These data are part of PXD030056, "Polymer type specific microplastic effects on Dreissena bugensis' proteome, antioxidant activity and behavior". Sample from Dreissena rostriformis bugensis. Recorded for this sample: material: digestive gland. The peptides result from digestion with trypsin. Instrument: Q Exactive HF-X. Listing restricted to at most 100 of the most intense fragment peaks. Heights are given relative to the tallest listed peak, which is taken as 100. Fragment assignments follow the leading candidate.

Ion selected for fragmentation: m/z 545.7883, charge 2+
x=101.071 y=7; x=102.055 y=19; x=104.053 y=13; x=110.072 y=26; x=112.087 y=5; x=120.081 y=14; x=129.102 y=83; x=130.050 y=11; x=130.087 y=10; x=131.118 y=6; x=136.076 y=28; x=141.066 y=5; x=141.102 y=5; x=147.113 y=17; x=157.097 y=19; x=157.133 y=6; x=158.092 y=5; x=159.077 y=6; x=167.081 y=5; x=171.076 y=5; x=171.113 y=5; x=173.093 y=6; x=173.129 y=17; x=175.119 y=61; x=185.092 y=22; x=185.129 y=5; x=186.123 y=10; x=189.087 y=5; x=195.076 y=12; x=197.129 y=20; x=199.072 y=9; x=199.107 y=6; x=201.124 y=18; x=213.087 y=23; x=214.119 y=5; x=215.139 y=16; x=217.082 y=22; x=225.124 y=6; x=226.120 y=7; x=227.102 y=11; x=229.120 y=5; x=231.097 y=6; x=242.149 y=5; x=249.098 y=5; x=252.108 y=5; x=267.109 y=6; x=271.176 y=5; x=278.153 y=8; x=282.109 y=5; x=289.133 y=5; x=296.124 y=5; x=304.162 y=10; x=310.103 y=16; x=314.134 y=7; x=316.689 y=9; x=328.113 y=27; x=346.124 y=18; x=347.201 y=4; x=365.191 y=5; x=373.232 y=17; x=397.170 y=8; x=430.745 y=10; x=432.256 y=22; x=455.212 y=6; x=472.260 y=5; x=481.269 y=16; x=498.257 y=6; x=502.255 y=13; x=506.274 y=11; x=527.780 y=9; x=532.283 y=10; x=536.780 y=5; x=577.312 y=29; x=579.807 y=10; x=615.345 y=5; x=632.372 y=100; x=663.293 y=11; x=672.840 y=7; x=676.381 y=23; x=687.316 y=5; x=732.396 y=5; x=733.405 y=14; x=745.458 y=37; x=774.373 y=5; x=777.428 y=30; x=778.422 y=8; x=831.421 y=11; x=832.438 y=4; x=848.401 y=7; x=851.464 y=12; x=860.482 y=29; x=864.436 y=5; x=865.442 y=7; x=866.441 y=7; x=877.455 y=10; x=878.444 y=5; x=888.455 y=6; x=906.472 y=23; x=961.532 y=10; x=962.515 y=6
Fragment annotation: {"102.055": "a_1", "112.087": "Imm-R-NH3", "130.050": "b_1", "158.092": "y_1-NH3", "175.119": "y_1", "213.087": "b_2-H2O", "231.097": "b_2", "304.162": "y_2", "316.689": "y_5++", "328.113": "b_3-H2O", "346.124": "b_3", "373.232": "y_6++", "430.745": "y_7++", "432.256": "y_3", "472.260": "y_8-H2O++", "481.269": "y_8++", "536.780": "parent-H2O++", "615.345": "y_5-NH3", "632.372": "y_5", "745.458": "y_6", "860.482": "y_7", "961.532": "y_8"}
Proposed sequence: (+42.01)-STDLSLKER (prob. 99%)
Mods: acetylation on the N-terminus | Calculated monoisotopic mass: 1089.5666 Da | Precursor mass error: -4.2 ppm | Explained intensity: 35% | Precursor neutral mass: 1089.562 Da | Stretches of unproven order: S5-L6